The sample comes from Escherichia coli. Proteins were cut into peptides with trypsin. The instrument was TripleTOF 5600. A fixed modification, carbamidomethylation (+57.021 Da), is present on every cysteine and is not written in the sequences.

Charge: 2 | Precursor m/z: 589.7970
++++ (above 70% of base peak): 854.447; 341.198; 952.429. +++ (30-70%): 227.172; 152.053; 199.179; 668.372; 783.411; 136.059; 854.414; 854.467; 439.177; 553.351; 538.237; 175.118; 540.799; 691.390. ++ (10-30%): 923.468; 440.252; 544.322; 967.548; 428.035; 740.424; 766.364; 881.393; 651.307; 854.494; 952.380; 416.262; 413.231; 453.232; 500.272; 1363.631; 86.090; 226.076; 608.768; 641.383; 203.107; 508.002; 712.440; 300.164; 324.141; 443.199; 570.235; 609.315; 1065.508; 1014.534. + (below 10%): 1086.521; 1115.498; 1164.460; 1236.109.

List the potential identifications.
LLADDIVPS[+79.9663]R
Reliability: very high
Close rivals: none close

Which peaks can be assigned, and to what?
175.118 is y1, 199.179 is a2, 227.172 is b2, 341.198 is y3-H3PO4, 413.231 is b4, 439.177 is y3, 538.237 is y4, 540.799 is precursor-H3PO4^2, 553.351 is y5-H3PO4, 668.372 is y6-H3PO4, 740.424 is b7, 766.364 is y6, 783.411 is y7-H3PO4, 854.447 is y8-H3PO4, 881.393 is y7, 952.429 is y8, 967.548 is y9-H3PO4, 1065.508 is y9